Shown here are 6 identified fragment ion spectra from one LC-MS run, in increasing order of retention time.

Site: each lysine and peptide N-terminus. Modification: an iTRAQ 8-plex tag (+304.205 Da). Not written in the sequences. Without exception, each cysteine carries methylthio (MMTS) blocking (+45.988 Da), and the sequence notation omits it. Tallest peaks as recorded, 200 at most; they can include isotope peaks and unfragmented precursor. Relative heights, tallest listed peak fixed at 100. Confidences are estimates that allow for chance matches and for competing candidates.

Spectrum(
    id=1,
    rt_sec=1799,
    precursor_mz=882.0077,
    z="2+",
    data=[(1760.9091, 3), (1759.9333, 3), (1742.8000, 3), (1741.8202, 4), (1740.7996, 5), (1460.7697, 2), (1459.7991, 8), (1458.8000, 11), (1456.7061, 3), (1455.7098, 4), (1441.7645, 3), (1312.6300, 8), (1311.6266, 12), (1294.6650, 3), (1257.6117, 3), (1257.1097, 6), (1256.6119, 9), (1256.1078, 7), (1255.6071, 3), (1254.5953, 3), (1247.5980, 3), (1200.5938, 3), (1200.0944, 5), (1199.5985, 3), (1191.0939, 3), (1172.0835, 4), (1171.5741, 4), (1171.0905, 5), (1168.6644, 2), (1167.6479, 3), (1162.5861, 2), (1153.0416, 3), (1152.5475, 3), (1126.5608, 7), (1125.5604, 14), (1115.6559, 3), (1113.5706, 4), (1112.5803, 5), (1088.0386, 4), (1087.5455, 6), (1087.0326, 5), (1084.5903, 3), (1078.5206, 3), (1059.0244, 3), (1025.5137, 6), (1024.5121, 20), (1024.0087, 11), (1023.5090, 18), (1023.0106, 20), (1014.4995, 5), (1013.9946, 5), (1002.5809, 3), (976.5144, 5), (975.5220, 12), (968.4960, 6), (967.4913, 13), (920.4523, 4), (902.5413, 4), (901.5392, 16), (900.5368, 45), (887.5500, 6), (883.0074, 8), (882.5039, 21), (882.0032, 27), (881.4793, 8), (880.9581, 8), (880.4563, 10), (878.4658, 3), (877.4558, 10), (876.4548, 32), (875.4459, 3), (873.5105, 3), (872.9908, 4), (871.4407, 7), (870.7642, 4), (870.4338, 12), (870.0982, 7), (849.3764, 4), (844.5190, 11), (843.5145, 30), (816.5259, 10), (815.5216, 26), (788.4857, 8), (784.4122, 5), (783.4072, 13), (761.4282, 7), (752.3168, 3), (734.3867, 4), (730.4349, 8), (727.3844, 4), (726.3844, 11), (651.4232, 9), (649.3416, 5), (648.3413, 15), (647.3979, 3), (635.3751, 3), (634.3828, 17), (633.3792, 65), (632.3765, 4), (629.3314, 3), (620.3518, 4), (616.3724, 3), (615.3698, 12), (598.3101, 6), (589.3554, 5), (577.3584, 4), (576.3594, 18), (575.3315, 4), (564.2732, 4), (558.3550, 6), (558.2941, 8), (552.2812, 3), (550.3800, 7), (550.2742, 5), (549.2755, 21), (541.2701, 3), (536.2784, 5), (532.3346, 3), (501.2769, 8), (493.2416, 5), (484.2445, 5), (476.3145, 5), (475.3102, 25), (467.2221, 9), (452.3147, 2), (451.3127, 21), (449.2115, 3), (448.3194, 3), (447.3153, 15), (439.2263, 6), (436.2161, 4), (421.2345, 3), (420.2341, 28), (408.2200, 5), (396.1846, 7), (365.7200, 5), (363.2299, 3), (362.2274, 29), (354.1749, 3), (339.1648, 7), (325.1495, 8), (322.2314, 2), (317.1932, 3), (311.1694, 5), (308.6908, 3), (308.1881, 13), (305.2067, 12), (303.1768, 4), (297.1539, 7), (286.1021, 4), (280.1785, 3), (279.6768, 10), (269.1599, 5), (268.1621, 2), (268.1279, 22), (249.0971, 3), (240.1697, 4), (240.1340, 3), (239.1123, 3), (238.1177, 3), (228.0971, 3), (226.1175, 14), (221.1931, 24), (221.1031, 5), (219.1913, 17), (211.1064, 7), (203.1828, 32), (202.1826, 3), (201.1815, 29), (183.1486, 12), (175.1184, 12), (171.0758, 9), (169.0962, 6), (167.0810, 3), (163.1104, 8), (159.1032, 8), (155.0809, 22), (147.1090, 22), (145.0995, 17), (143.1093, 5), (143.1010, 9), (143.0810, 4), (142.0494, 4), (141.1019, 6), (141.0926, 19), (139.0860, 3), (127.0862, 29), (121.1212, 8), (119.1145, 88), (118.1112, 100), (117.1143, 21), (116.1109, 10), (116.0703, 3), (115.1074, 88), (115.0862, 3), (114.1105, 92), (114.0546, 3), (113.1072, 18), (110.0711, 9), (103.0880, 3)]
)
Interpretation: DEVIDVHTVK - 99%
Backbone bonds with an ion: 9 of 9
Order not fixed by the main ion series: none
Fragment assignments: 118.1112 [reporter ion]; 114.1105 [reporter ion]; 115.1074 [reporter ion]; 119.1145 [reporter ion]; 876.4548 [b5]; 420.2341 [b1]; 882.0032 [precursor 2+]; 549.2755 [b2]; 882.5039 [precursor 2+ isotope]; 117.1143 [reporter ion]; 451.3127 [y1]; 113.1072 [reporter ion]; 648.3413 [b3]; 305.2067 [intact tag]; 975.5220 [b6]; 116.1109 [reporter ion]; 877.4558 [b5 isotope]; 110.0711 [imm H]; 651.4232 [y3]; 788.4857 [y4]; 121.1212 [reporter ion]; 883.0074 [precursor 2+ 2nd isotope]; 550.3800 [y2]; 761.4282 [b4]; 887.5500 [y5]; 598.3101 [b8-H2O 2+]; 1112.5803 [b7]; 649.3416 [b3 isotope]; 550.2742 [b2 isotope]; 620.3518 [a3]; 872.9908 [precursor-H2O 2+]; 1294.6650 [b9-H2O]; 421.2345 [b1 isotope]; 1115.6559 [y7]; 878.4658 [b5 2nd isotope]; 1002.5809 [y6]; 452.3147 [y1 isotope]

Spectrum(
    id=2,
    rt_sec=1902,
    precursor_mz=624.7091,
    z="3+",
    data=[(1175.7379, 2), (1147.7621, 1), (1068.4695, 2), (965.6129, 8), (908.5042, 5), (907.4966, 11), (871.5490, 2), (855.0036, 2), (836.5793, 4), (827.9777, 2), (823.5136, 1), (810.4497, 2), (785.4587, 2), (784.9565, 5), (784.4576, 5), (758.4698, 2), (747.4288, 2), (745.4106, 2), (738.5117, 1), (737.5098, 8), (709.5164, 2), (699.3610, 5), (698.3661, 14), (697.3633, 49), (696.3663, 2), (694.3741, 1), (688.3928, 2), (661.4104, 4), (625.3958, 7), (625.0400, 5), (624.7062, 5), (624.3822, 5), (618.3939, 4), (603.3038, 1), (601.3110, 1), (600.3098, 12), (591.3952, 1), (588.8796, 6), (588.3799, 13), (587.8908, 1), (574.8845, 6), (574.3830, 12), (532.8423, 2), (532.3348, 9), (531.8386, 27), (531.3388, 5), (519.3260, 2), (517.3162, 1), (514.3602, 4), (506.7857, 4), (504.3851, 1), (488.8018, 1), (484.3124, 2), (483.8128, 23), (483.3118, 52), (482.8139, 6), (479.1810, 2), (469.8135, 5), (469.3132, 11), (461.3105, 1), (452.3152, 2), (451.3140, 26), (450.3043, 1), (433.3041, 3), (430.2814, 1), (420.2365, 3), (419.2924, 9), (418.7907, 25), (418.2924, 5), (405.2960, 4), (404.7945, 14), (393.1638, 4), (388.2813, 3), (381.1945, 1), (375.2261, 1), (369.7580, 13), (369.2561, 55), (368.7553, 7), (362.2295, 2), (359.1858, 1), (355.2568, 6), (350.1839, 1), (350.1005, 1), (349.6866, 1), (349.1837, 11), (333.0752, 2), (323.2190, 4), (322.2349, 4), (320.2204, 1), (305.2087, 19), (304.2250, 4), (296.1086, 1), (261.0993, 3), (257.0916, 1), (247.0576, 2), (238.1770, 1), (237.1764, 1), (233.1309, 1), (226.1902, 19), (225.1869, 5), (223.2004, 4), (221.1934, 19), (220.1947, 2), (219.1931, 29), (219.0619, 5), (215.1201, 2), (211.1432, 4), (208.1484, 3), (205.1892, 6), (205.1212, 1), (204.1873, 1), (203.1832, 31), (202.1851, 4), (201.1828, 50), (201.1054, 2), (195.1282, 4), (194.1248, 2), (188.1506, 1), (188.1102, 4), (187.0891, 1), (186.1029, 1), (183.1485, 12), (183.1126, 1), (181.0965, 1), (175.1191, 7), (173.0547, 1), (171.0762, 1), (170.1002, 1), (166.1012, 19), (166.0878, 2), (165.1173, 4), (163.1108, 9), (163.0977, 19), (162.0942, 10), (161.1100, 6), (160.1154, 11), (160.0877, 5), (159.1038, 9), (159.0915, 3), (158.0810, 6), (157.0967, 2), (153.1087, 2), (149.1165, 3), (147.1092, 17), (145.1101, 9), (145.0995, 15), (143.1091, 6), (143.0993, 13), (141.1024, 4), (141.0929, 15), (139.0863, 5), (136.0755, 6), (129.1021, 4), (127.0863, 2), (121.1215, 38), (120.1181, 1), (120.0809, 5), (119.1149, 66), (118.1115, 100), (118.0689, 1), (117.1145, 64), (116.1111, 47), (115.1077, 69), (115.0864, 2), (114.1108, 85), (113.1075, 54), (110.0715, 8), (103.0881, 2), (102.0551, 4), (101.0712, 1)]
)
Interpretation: KVEPLPCK - 99%
Backbone bonds with an ion: 7 of 7
Order not fixed by the main ion series: none
Fragment assignments: 118.1115 [reporter ion]; 114.1108 [reporter ion]; 115.1077 [reporter ion]; 119.1149 [reporter ion]; 117.1145 [reporter ion]; 369.2561 [b1 2+]; 113.1075 [reporter ion]; 483.3118 [b3 2+]; 697.3633 [y3]; 116.1111 [reporter ion]; 121.1215 [reporter ion]; 531.8386 [b4 2+]; 451.3140 [y1]; 418.7907 [b2 2+]; 483.8128 [b3 2+ isotope]; 305.2087 [intact tag]; 698.3661 [y3 isotope]; 588.3799 [b5 2+]; 369.7580 [b1 2+ isotope]; 600.3098 [y2]; 907.4966 [y5]; 349.1837 [y3 2+]; 419.2924 [b2 2+ isotope]; 965.6129 [b3]; 737.5098 [b1]; 588.8796 [b5 2+ isotope]; 625.0400 [precursor 3+ isotope]; 908.5042 [y5 isotope]; 624.7062 [precursor 3+]; 836.5793 [b2]; 102.0551 [imm E]; 433.3041 [y1-H2O]; 452.3152 [y1 isotope]; 810.4497 [y4]; 1175.7379 [b5]; 709.5164 [a1]; 484.3124 [b3 2+ 2nd isotope]; 349.6866 [y3 2+ isotope]; 601.3110 [y2 isotope]; 738.5117 [b1 isotope]; 1147.7621 [a5]; 120.1181 [reporter ion]

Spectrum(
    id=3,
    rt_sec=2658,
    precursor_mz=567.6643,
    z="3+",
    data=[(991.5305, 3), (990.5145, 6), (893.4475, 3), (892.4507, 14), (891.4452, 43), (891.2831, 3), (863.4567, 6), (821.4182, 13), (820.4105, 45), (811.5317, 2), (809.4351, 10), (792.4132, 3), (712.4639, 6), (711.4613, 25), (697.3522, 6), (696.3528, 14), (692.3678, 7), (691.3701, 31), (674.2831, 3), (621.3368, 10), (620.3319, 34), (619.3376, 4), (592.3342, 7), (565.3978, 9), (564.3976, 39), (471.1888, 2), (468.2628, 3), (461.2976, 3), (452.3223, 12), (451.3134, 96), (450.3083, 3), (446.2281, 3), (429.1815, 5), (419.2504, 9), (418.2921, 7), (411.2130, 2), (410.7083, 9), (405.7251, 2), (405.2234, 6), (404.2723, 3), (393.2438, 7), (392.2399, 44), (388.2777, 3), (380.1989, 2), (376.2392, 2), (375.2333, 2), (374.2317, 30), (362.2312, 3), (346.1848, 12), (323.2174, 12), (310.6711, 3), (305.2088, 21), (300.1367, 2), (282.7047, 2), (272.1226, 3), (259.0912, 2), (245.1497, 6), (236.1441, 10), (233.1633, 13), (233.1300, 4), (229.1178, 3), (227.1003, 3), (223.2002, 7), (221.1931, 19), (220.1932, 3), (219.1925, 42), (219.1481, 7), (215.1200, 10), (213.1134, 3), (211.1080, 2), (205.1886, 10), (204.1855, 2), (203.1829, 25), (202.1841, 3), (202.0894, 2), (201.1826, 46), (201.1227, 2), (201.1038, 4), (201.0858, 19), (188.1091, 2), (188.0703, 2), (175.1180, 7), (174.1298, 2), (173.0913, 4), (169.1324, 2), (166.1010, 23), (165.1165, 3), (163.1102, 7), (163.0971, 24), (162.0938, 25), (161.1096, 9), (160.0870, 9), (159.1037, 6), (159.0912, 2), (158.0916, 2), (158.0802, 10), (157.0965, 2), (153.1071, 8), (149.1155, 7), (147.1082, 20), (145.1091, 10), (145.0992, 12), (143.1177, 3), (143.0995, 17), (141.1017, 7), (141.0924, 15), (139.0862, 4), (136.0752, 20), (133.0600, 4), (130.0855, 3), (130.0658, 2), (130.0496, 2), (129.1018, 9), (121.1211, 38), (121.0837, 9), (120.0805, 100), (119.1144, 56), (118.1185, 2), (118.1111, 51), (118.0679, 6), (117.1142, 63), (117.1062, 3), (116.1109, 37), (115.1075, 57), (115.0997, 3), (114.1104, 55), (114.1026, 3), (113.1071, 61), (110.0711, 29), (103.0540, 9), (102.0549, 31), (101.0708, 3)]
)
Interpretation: SPMAEAVFLK - 99%
Backbone bonds with an ion: 8 of 9
Order not fixed by the main ion series: P2-M3
Fragment assignments: 451.3134 [y1]; 117.1142 [reporter ion]; 113.1071 [reporter ion]; 115.1075 [reporter ion]; 119.1144 [reporter ion]; 114.1104 [reporter ion]; 118.1111 [reporter ion]; 820.4105 [b5]; 392.2399 [b1]; 891.4452 [b6]; 564.3976 [y2]; 121.1211 [reporter ion]; 116.1109 [reporter ion]; 620.3319 [b3]; 102.0549 [imm E]; 691.3701 [b4]; 711.4613 [y3]; 305.2088 [intact tag]; 892.4507 [b6 isotope]; 821.4182 [b5 isotope]; 621.3368 [b3 isotope]; 565.3978 [y2 isotope]; 592.3342 [a3]; 692.3678 [b4 isotope]; 393.2438 [b1 isotope]; 990.5145 [b7]; 712.4639 [y3 isotope]; 863.4567 [a6]; 792.4132 [a5]; 114.1026 [reporter ion]; 461.2976 [a2]; 272.1226 [int AEA]; 117.1062 [reporter ion]; 893.4475 [b6 2nd isotope]; 118.1185 [reporter ion]; 282.7047 [y2 2+]; 300.1367 [int PMA]

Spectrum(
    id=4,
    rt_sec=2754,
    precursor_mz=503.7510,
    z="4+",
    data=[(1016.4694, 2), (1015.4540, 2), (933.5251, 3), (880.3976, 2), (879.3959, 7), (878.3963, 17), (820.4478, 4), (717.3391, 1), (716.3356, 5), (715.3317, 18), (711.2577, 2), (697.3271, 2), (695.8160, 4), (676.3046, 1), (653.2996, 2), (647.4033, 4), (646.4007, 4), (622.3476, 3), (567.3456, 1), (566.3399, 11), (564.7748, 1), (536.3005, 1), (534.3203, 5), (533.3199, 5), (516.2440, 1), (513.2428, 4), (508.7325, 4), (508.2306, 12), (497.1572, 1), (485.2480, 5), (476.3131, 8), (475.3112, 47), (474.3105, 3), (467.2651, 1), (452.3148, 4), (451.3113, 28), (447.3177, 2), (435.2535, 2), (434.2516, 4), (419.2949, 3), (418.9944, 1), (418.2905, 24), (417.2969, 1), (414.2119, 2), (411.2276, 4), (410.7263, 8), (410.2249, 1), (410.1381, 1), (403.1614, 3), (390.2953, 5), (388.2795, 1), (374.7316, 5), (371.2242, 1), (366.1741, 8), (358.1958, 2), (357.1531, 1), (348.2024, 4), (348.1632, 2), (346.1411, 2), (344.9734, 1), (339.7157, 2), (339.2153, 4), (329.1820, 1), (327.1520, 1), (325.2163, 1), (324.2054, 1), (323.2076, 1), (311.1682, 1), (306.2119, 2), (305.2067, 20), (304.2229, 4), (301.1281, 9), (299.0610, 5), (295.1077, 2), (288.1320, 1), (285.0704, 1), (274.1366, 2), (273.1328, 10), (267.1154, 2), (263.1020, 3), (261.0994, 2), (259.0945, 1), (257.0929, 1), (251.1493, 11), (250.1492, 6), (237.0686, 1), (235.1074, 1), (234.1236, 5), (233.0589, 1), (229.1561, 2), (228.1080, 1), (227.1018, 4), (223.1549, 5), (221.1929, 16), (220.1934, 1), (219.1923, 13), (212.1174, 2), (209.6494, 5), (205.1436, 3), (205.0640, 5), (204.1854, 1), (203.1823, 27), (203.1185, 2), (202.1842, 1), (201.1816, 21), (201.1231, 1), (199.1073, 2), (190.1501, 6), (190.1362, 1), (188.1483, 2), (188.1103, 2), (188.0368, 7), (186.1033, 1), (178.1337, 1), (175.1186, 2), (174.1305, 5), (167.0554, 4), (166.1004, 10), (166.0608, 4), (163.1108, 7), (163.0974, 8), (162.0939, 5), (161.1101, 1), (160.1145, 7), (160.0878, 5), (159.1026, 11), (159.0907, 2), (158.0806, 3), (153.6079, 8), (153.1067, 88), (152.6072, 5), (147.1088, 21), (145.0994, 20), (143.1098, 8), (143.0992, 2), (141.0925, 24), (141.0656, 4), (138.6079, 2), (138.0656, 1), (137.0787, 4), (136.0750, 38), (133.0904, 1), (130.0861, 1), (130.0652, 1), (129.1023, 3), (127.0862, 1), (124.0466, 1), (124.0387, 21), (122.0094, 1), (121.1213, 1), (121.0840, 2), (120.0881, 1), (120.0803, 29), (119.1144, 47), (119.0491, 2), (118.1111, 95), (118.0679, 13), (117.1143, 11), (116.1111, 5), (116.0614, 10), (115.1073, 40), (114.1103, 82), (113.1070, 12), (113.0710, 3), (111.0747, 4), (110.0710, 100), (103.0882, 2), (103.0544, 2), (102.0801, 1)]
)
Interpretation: LGM[+15.9949]FDLHYCDK - 99%
Backbone bonds with an ion: 9 of 10
Order not fixed by the main ion series: F4-D5
Fragment assignments: 110.0710 [imm H]; 118.1111 [reporter ion]; 114.1103 [reporter ion]; 475.3112 [b2]; 119.1144 [reporter ion]; 115.1073 [reporter ion]; 136.0750 [imm Y]; 451.3113 [y1]; 418.2905 [b1]; 305.2067 [intact tag]; 715.3317 [y3]; 878.3963 [y4]; 113.1070 [reporter ion]; 508.2306 [y5 2+]; 117.1143 [reporter ion]; 566.3399 [y2]; 366.1741 [int DLH]; 476.3131 [b2 isotope]; 879.3959 [y4 isotope]; 390.2953 [a1]; 716.3356 [y3 isotope]; 116.1111 [reporter ion]; 111.0747 [imm H isotope]; 452.3148 [y1 isotope]; 513.2428 [int FDLH]; 695.8160 [y8 2+]; 508.7325 [y5 2+ isotope]; 137.0787 [imm Y isotope]; 419.2949 [b1 isotope]; 622.3476 [b3]; 933.5251 [b6-CH4SO]; 414.2119 [int LHY]; 880.3976 [y4 2nd isotope]; 1015.4540 [y5]; 306.2119 [intact tag isotope]; 447.3177 [a2]; 697.3271 [y3-H2O]; 121.1213 [reporter ion]; 564.7748 [y6 2+]; 717.3391 [y3 2nd isotope]; 567.3456 [y2 isotope]

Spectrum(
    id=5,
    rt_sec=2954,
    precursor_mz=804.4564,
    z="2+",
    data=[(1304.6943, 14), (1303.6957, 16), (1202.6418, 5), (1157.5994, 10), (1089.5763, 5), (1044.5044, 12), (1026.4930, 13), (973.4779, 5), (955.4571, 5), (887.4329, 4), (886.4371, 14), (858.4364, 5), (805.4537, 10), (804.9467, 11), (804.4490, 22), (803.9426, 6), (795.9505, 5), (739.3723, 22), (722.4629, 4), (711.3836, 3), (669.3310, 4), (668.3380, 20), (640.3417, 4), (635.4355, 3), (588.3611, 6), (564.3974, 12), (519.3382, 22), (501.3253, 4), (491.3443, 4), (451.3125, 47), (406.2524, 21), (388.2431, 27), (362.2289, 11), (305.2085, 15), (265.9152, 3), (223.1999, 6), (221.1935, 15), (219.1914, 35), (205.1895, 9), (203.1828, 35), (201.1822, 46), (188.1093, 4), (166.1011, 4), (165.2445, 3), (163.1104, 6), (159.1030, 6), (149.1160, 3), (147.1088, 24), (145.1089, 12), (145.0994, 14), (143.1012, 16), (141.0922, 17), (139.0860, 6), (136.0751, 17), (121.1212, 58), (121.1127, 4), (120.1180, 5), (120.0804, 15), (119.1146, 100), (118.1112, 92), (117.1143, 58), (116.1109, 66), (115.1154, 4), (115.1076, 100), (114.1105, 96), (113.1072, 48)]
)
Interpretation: TLCAFSALK - 99%
Backbone bonds with an ion: 8 of 8
Order not fixed by the main ion series: none
Fragment assignments: 115.1076 [reporter ion]; 119.1146 [reporter ion]; 114.1105 [reporter ion]; 118.1112 [reporter ion]; 116.1109 [reporter ion]; 121.1212 [reporter ion]; 117.1143 [reporter ion]; 113.1072 [reporter ion]; 451.3125 [y1]; 739.3723 [b4]; 519.3382 [b2]; 804.4490 [precursor 2+]; 406.2524 [b1]; 668.3380 [b3]; 305.2085 [intact tag]; 886.4371 [b5]; 1026.4930 [b7-H2O]; 564.3974 [y2]; 1044.5044 [b7]; 804.9467 [precursor 2+ isotope]; 805.4537 [precursor 2+ 2nd isotope]; 1157.5994 [b8]; 955.4571 [b6-H2O]; 1202.6418 [y8]; 120.1180 [reporter ion]; 795.9505 [precursor-NH3 2+]; 973.4779 [b6]; 1089.5763 [y7]; 887.4329 [b5 isotope]; 501.3253 [b2-H2O]; 722.4629 [y4]; 115.1154 [reporter ion]; 640.3417 [a3]; 121.1127 [reporter ion]; 491.3443 [a2]; 635.4355 [y3]

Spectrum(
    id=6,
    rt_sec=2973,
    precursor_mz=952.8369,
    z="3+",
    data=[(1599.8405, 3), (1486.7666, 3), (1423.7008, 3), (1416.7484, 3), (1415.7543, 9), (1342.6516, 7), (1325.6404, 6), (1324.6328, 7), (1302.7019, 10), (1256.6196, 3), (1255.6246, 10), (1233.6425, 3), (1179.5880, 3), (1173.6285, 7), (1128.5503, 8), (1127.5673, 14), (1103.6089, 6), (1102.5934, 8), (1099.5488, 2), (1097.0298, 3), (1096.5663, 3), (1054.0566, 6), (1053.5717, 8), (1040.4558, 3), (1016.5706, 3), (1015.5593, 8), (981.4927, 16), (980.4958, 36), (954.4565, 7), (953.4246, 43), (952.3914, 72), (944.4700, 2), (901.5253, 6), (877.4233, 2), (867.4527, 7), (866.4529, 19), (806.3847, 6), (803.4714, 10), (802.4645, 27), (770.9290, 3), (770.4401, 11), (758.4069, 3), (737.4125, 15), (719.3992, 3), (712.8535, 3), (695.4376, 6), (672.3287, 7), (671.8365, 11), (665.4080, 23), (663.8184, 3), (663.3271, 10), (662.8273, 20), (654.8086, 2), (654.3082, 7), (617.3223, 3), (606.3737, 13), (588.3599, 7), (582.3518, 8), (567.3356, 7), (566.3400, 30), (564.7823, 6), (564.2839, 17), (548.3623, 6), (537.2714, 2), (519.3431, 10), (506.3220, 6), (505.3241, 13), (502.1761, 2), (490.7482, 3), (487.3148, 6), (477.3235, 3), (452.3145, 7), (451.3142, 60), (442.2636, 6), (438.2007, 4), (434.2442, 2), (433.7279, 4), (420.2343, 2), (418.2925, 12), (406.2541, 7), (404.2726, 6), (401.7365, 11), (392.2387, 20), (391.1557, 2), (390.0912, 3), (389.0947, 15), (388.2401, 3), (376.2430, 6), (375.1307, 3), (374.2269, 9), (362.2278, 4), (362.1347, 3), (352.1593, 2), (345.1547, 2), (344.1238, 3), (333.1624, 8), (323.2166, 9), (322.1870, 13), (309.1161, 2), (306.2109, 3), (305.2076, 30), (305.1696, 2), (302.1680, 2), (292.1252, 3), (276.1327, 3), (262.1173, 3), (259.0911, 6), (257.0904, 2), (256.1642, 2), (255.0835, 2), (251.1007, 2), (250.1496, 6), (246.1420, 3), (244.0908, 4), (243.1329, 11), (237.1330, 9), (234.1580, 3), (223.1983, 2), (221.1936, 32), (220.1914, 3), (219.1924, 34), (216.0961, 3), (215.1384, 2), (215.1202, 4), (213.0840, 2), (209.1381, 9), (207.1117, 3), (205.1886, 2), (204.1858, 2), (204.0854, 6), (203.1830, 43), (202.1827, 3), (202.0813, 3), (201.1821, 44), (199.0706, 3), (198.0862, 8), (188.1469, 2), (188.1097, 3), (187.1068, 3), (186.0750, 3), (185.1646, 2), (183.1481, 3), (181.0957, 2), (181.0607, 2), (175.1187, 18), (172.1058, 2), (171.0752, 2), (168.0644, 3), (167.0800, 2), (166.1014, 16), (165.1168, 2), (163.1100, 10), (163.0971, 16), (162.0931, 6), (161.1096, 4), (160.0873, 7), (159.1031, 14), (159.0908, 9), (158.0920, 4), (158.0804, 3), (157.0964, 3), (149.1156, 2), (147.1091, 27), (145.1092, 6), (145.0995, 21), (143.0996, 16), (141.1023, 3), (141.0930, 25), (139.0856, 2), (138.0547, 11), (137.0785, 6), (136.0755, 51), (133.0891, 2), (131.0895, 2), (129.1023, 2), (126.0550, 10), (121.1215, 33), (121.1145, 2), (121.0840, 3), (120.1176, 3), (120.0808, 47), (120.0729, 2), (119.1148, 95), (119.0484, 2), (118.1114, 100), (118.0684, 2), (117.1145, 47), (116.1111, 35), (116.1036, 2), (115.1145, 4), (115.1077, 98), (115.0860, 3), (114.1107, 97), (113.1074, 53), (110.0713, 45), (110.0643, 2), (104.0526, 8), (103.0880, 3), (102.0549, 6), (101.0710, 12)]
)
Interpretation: SITMENFQSVLEASNVHVDK - 99%
Backbone bonds with an ion: 18 of 19
Order not fixed by the main ion series: S14-N15
Fragment assignments: 118.1114 [reporter ion]; 115.1077 [reporter ion]; 114.1107 [reporter ion]; 119.1148 [reporter ion]; 451.3142 [y1]; 113.1074 [reporter ion]; 117.1145 [reporter ion]; 110.0713 [imm H]; 980.4958 [b6]; 116.1111 [reporter ion]; 121.1215 [reporter ion]; 305.2076 [intact tag]; 566.3400 [y2]; 802.4645 [y4]; 665.4080 [y3]; 392.2387 [b1]; 866.4529 [b5]; 981.4927 [b6 isotope]; 737.4125 [b4]; 1127.5673 [b7]; 505.3241 [b2]; 606.3737 [b3]; 101.0710 [imm Q]; 401.7365 [y4 2+]; 1255.6246 [b8]; 803.4714 [y4 isotope]; 1302.7019 [y9]; 1415.7543 [y10]; 1102.5934 [y7]; 104.0526 [imm M]; 1324.6328 [b9-H2O]; 1342.6516 [b9]; 588.3599 [b3-H2O]; 452.3145 [y1 isotope]; 1173.6285 [y8]; 867.4527 [b5 isotope]; 442.2636 [y5-H2O 2+]; 1325.6404 [b9-H2O isotope]; 901.5253 [y5]; 102.0549 [imm E]; 487.3148 [b2-H2O]; 115.1145 [reporter ion]; 1256.6196 [b8 isotope]; 1416.7484 [y10 isotope]; 719.3992 [b4-H2O]; 344.1238 [int TME-H2O]; 120.1176 [reporter ion]; 1423.7008 [b10-H2O]; 362.1347 [int TME]; 375.1307 [int MEN]; 306.2109 [intact tag isotope]; 477.3235 [a2]; 116.1036 [reporter ion]; 391.1557 [int ENF]; 352.1593 [int HVD]; 121.1145 [reporter ion]

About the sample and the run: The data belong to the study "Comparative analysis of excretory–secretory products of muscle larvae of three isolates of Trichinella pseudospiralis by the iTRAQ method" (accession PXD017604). The material is from Trichinella pseudospiralis. Excretory-secretory products of muscle larvae from three geographic isolates of Trichinella pseudospiralis (Russia, USA, Australia) were compared by iTRAQ-based quantitative proteomics. Each isolate was labelled with two iTRAQ channels, and all six were pooled, so every run holds all isolates. Recorded for this sample: material: excretory-secretory products of muscle larvae; time: muscle larva stage; isolates mixed: USA, Australia, Russia (2 channels each). Digestion protease: trypsin. The instrument used was Q Exactive.